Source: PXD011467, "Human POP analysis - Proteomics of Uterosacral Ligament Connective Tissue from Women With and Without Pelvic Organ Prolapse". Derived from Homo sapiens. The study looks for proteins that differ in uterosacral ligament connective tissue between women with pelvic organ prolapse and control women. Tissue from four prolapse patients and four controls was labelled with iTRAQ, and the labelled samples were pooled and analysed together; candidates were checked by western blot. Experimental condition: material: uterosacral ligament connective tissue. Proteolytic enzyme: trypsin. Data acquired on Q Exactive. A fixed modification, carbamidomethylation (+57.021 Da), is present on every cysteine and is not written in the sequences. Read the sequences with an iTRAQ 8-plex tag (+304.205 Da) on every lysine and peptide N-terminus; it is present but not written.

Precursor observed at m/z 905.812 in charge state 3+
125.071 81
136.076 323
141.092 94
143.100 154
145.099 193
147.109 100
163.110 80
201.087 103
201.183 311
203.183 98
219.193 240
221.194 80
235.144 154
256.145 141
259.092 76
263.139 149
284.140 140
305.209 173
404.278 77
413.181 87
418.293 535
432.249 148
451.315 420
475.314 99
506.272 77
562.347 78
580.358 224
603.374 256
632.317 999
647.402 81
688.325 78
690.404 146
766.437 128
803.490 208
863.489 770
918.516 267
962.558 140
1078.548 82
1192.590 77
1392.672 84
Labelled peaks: 451.315 y(1)+, 580.358 y(2)+, 766.437 y(3)+, 863.489 y(4)+, 432.249 y(4)++, 962.558 y(5)+, 418.293 b(1)+, 475.314 b(2)+, 603.374 b(3)+, 690.404 b(4)+, 803.490 b(5)+, 918.516 b(6)+, 1078.548 b(7)+, 1192.590 b(8)+, 1392.672 b(10)+, 562.347 y(2)-H2O+, 201.087 internal AE, 235.144 internal VY-CO, 256.145 internal PW-CO, 263.139 internal VY, 284.140 internal PW, 413.181 internal PWE, 136.076 imm(Y), 305.209 cleaved tag
Putative peptide: LGQSLDCNAEVYVVPWEK
Reliability: 0.99
Mods: only the fixed ones
Elemental formula: C108[13C]14H191N29[15N]2O36S
Matched intensity: 64%
Cleavages seen: 14 of 17
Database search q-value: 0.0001
Source protein: Kininogen-1 (KNG1, P01042)
Residues: 345-362
Organism: Homo sapiens
Residues the ladder does not order: A9-E10, V11-V13